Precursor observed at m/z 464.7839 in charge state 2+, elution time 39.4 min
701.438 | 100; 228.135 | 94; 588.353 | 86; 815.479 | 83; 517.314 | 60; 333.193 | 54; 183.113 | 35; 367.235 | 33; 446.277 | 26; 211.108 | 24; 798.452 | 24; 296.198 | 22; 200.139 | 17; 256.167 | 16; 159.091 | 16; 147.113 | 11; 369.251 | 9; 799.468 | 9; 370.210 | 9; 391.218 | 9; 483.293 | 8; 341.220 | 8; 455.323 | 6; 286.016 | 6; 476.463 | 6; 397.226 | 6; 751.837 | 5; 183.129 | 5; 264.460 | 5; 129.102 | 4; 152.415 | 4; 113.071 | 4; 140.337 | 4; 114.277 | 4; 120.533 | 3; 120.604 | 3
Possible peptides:
  LNLAALWK 0.99
Modifications: none
Error: -1.0 ppm
Share of listed intensity explained: 79%
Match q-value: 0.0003
Protein: Acetoin:2,6-dichlorophenolindophenol oxidoreductase subunit alpha (acoA1, A0A0D8FWC0)
Protein positions: 164-171
Species: Ferrimicrobium acidiphilum
Measured neutral mass: 927.553 Da
Residues whose order the peaks leave open: none
Identified fragments:
y1-18 129.102
y1 147.113
imm(W) 159.091
a2 200.139
b2-17 211.108
b2 228.135
LAA internal 256.167
y2 333.193
b3 341.220
LAAL internal 369.251
NLAA internal 370.210
y3 446.277
b5 483.293
y4 517.314
y5 588.353
y6 701.438
y7-17 798.452
y7 815.479

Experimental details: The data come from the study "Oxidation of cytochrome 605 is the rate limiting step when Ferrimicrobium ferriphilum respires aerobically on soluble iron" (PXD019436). Sample origin: Ferrimicrobium acidiphilum DSM 19497. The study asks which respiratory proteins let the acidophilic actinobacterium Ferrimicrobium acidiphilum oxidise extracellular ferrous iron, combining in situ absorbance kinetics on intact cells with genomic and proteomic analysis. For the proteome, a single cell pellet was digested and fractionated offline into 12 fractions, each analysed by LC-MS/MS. The sample: strain: DSM 19497; material: cells. The proteins had been digested by trypsin. Recorded with HCD fragmentation (instrument: Orbitrap Fusion).